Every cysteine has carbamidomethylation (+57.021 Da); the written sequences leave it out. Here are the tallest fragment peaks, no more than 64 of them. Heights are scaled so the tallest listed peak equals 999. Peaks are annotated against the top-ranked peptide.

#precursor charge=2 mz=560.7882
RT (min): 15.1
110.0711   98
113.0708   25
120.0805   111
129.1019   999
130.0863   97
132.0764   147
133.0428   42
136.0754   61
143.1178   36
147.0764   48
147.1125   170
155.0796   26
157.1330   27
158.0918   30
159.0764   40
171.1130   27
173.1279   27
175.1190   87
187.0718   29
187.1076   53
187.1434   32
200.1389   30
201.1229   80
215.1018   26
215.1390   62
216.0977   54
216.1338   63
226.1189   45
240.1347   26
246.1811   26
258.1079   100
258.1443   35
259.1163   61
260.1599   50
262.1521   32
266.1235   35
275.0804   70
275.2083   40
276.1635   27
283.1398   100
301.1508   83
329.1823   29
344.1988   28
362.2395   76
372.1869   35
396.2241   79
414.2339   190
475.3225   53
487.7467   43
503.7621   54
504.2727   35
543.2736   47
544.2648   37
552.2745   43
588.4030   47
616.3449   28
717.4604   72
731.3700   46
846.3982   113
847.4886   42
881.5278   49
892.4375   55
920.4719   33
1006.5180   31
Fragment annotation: y1-H2O 129.1019; y1-NH3 130.0863; imm. C(cam) 133.0428; y1 147.1125; b2 275.0804; y2 275.2083; y3 362.2395; y4 475.3225; y8^2 503.7621; precursor-NH3^2 552.2745; y5 588.4030; y6 717.4604; y8 1006.5180
Possible peptides: {"NCEELLSKK": "99%"}
Modified residues: only the fixed ones
Precursor mass error: +2.2 ppm
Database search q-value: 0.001

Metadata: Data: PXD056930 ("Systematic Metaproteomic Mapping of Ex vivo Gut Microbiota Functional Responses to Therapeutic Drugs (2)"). Conditions of this sample: organism: human gut metagenome; material: feces (ex vivo cultured gut microbiota). For digestion, trypsin was used. Spectra from Orbitrap Exploris 480, fragmentation method HCD.